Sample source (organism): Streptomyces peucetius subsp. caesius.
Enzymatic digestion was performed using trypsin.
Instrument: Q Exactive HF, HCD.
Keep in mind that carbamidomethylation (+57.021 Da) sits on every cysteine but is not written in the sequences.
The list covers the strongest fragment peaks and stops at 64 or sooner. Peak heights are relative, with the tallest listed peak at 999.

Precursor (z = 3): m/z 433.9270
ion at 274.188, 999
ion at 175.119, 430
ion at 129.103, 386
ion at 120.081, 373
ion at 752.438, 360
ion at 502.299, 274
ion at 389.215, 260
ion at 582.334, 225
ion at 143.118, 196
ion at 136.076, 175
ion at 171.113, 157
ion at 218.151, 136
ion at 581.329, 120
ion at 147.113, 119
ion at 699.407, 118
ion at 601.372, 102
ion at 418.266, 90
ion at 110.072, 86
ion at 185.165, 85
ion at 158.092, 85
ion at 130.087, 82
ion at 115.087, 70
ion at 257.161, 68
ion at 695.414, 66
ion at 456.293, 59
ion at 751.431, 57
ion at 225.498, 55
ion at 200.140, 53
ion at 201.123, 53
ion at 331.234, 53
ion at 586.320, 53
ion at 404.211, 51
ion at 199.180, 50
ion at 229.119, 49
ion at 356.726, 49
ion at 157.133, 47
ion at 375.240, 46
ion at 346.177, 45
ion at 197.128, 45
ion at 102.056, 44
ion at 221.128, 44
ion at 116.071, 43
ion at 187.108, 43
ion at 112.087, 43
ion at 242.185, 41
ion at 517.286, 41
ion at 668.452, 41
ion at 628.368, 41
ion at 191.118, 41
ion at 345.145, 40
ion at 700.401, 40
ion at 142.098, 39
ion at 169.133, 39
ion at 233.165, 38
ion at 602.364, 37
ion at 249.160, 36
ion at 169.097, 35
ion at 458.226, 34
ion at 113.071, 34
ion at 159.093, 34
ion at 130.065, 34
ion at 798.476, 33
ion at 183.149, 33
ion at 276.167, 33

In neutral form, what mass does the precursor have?
It is 1298.759 Da, since (m/z − 1.00728) × 3 gives that value.

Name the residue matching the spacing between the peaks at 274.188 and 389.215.
The match is aspartate (D): gap 115.027, residue mass 115.027.

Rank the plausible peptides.
IKLDTGAVIDVR
Confidence: 0.99
Could also be: none found

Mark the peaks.
274.188 y2 | 175.119 y1 | 502.299 y4 | 389.215 y3 | 699.407 b7 | 601.372 y5 | 158.092 y1-NH3 | 257.161 y2-NH3 | 112.087 Imm-R-NH3 | 242.185 b2 | 628.368 b6 | 169.133 b3-H2O²⁺ | 798.476 b8

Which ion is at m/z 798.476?
m/z 798.476 is labelled b8, which refers to the first 8 residues (IKLDTGAV), charge 1+.

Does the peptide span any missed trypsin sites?
1, located after K2.